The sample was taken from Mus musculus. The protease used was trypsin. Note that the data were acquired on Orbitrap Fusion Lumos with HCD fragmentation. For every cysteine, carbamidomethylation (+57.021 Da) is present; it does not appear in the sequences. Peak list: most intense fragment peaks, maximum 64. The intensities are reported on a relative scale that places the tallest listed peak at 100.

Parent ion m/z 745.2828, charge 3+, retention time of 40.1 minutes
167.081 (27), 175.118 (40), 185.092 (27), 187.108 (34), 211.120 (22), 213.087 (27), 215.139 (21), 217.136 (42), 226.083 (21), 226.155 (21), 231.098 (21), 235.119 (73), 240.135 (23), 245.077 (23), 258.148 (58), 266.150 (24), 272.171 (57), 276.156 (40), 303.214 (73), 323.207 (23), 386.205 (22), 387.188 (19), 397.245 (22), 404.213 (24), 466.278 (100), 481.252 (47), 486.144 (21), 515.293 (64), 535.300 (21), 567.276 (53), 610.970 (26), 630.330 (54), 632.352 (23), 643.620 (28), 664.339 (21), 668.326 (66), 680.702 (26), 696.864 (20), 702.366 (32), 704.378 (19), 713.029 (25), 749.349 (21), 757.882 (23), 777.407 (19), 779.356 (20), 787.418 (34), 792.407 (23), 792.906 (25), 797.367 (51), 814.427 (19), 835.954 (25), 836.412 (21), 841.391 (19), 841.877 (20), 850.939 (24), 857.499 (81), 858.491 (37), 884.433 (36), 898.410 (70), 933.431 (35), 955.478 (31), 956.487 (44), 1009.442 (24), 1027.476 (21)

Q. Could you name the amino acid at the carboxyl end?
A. K (lysine).

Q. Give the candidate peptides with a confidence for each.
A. LTS[+79.9663]IGS[+79.9663]DEDEETETYQEK, probability 0.90

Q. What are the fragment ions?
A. 215.14 (b2), 258.15 (y2-H2O), 276.16 (y2), 386.21 (y3-H2O), 387.19 (y3-NH3), 397.25 (b4-H3PO4), 404.21 (y3), 567.28 (y4), 668.33 (y5), 779.36 (y6-H2O), 797.37 (y6), 898.41 (y7), 1009.44 (y8-H2O)

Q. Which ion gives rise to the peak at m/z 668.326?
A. m/z 668.326 is labelled y5, which refers to the last 5 residues (TYQEK), charge 1+.